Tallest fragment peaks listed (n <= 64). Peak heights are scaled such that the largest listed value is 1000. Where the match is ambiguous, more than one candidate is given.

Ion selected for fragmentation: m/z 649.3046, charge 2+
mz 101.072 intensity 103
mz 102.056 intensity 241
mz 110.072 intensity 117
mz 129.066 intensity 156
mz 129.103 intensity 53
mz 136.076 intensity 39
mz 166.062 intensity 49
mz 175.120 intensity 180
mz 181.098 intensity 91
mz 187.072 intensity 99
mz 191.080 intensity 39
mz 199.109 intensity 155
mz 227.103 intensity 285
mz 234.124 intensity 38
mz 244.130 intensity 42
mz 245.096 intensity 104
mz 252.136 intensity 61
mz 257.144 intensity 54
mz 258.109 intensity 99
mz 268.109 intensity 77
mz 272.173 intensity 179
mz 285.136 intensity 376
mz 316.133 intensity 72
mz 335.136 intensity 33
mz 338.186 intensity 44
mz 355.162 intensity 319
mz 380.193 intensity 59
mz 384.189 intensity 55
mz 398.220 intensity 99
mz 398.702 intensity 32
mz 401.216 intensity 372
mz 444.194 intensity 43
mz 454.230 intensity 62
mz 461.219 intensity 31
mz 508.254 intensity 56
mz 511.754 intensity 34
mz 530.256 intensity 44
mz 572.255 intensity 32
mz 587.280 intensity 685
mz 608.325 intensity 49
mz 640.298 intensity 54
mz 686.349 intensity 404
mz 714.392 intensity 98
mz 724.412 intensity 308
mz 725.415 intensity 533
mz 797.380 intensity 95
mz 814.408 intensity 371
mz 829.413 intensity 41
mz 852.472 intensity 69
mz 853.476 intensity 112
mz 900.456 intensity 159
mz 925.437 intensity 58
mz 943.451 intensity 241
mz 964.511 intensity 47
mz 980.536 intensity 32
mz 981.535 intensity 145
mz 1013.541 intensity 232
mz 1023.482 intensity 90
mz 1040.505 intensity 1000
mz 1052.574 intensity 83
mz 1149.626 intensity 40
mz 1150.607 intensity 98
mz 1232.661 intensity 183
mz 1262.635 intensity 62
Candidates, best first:
1) AGEPEQVGEPER - 99%
PTMs: none
Molecular formula: C53H84N16O22
Calculated monoisotopic mass: 1296.5946 Da
Precursor mass error: +0.0 ppm
Explained intensity: 56%
Observed mass: 1296.595 Da
Residues the ladder does not order: A1-G2, P10-E11
Annotated peaks:
mz 101.072 intensity 103 <a2>
mz 102.056 intensity 241 <imm E>
mz 110.072 intensity 117 <none>
mz 129.066 intensity 156 <b2>
mz 129.103 intensity 53 <none>
mz 136.076 intensity 39 <none>
mz 166.062 intensity 49 <none>
mz 175.120 intensity 180 <y1>
mz 181.098 intensity 91 <none>
mz 187.072 intensity 99 <int. GE>
mz 191.080 intensity 39 <none>
mz 199.109 intensity 155 <int. EP-CO>
mz 227.103 intensity 285 <int. EP>
mz 234.124 intensity 38 <none>
mz 244.130 intensity 42 <none>
mz 245.096 intensity 104 <none>
mz 252.136 intensity 61 <none>
mz 257.144 intensity 54 <none>
mz 258.109 intensity 99 <b3>
mz 268.109 intensity 77 <none>
mz 272.173 intensity 179 <none>
mz 285.136 intensity 376 <none>
mz 316.133 intensity 72 <none>
mz 335.136 intensity 33 <none>
mz 338.186 intensity 44 <none>
mz 355.162 intensity 319 <b4>
mz 380.193 intensity 59 <none>
mz 384.189 intensity 55 <y3-NH3>
mz 398.220 intensity 99 <none>
mz 398.702 intensity 32 <y7-H2O++>
mz 401.216 intensity 372 <y3>
mz 444.194 intensity 43 <none>
mz 454.230 intensity 62 <int. PEQV>
mz 461.219 intensity 31 <none>
mz 508.254 intensity 56 <none>
mz 511.754 intensity 34 <y9-H2O++>
mz 530.256 intensity 44 <y4>
mz 572.255 intensity 32 <none>
mz 587.280 intensity 685 <y5>
mz 608.325 intensity 49 <none>
mz 640.298 intensity 54 <p-H2O++>
mz 686.349 intensity 404 <y6>
mz 714.392 intensity 98 <none>
mz 724.412 intensity 308 <none>
mz 725.415 intensity 533 <none>
mz 797.380 intensity 95 <y7-NH3>
mz 814.408 intensity 371 <y7>
mz 829.413 intensity 41 <none>
mz 852.472 intensity 69 <none>
mz 853.476 intensity 112 <none>
mz 900.456 intensity 159 <none>
mz 925.437 intensity 58 <y8-H2O>
mz 943.451 intensity 241 <y8>
mz 964.511 intensity 47 <none>
mz 980.536 intensity 32 <none>
mz 981.535 intensity 145 <none>
mz 1013.541 intensity 232 <none>
mz 1023.482 intensity 90 <y9-NH3>
mz 1040.505 intensity 1000 <y9>
mz 1052.574 intensity 83 <none>
mz 1149.626 intensity 40 <none>
mz 1150.607 intensity 98 <none>
mz 1232.661 intensity 183 <none>
mz 1262.635 intensity 62 <none>

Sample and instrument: The sample was sourced from Streptomyces rimosus subsp. rimosus. Conditions of this sample: material: cells. The proteins underwent trypsin digestion. The instrument used was Q Exactive HF. Processing: isotope clusters collapsed and converted to charge 1; other peaks left as measured.